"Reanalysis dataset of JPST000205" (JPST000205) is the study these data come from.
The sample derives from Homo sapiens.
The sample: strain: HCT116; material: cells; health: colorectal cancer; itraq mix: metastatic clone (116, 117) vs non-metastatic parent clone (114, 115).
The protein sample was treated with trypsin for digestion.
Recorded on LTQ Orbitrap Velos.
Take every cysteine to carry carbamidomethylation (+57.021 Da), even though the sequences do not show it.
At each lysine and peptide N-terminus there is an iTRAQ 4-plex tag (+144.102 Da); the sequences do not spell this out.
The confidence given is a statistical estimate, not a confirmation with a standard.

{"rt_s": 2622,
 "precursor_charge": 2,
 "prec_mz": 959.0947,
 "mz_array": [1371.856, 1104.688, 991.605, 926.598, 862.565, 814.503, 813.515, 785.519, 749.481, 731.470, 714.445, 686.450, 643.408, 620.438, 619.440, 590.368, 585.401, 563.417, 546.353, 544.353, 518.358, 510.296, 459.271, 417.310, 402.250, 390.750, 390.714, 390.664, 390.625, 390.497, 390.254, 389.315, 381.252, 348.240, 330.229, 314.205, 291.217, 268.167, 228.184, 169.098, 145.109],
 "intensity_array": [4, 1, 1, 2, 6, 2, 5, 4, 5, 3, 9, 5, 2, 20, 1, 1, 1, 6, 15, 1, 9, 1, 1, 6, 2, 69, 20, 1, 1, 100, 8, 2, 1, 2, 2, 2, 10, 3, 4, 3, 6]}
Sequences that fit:
- KEPAVLELEGKK | 99%
Mods: only the fixed ones
Precursor mass error: -2.4 ppm
Intensity explained: 36%
Protein: Adenylyl cyclase-associated protein 1 (CAP1, Q01518)
Position in protein: 317-328
Species: Homo sapiens
Measured neutral mass: 1916.175 Da
Fragment annotation:
y1: 291.217
y2: 563.417
y3: 620.438
y4: 749.481
y5: 862.565
y6: 991.605
y7: 1104.688
y10: 1371.856
b1: 417.310
b2: 546.353
b3: 643.408
b4: 714.445
b5: 813.515
b6: 926.598
y4-H2O: 731.470
a1: 389.315
a2: 518.358
a4: 686.450
a5: 785.519
int PAV: 268.167
int PAVL: 381.252
int EGK: 459.271
int PAVLE: 510.296
intact tag: 145.109